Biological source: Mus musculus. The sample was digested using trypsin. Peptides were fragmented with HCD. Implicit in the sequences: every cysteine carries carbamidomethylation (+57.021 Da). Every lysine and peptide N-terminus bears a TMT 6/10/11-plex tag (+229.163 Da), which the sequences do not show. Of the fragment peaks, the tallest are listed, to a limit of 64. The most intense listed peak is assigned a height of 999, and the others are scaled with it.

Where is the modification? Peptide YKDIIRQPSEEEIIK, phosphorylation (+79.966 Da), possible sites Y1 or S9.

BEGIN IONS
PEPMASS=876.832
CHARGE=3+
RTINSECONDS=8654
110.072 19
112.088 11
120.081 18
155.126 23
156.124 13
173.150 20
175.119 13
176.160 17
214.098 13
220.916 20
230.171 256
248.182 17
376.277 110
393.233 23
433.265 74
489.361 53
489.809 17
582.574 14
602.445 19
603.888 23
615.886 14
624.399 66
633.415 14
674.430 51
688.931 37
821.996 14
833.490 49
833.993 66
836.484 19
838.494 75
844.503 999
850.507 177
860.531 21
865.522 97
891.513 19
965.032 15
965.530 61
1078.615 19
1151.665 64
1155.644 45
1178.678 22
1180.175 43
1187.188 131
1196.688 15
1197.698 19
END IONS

On the basis of b3++ at 433.265, b6++ at 624.399 and b3 at 865.522, the site that fits is S9, not Y1. Modified at S9: YKDIIRQPS[+79.9663]EEEIIK.

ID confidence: 0.99
Marked peaks:
112.088 → immonium R-NH3
230.171 → tag ion
376.277 → y1
393.233 → b1
433.265 → b3++
489.361 → y2
489.809 → b4++
602.445 → y3
615.886 → b6-NH3++
624.399 → b6++
833.490 → y12-H3PO4++
833.993 → y12-H3PO4++ iso1
860.531 → y5
865.522 → b3
965.032 → b12-H3PO4++
1155.644 → y8-H3PO4